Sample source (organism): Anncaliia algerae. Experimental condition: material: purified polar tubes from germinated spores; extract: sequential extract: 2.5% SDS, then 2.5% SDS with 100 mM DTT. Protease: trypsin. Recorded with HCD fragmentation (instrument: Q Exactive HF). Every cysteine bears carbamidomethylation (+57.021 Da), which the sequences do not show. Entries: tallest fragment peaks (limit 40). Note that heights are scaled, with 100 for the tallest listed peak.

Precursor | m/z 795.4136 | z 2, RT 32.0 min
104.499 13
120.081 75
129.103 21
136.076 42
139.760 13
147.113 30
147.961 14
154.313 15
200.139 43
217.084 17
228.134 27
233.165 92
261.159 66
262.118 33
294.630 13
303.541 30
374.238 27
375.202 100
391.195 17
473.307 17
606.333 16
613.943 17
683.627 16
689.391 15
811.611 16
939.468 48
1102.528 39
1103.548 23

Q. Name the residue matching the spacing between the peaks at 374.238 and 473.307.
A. For a gap of 99.069, the match is valine (V), with residue mass 99.068.

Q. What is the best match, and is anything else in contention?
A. LFNLYSYSEVQVK (confidence 99%)

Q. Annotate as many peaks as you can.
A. 147.113: y1; 374.238: y3; 473.307: y4; 939.468: y8; 1102.528: y9; 261.159: b2; 375.202: b3; 129.103: y1-H2O; 233.165: a2; 200.139: int. NL-CO; 228.134: int. NL; 262.118: int. FN; 391.195: int. NLY; 120.081: immonium F; 136.076: immonium Y